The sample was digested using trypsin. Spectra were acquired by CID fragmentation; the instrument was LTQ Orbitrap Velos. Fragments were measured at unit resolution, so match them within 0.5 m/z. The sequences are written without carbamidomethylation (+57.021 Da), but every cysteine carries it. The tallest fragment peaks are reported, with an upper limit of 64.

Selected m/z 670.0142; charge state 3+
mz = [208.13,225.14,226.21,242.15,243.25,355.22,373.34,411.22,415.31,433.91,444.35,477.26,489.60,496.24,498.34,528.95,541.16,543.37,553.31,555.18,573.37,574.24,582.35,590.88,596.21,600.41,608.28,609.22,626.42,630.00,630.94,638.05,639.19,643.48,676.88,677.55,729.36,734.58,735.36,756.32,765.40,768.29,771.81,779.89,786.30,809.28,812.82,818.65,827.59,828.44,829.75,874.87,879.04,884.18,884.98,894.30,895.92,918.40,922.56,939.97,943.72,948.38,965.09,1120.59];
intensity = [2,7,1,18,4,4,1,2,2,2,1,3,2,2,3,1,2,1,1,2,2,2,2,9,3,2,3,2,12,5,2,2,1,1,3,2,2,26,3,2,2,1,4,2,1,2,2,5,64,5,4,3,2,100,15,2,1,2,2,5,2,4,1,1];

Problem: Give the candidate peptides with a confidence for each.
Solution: LQIWDTAGQESFRSITR (confidence 0.99)

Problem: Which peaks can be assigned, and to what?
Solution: y15²⁺ (884.18); y14²⁺ (827.59); y13²⁺ (734.58); b2 (242.15); y11²⁺ (626.42); y10²⁺ (590.88); b2-NH3 (225.14); b3 (355.22); y12²⁺ (676.88); y7²⁺ (433.91)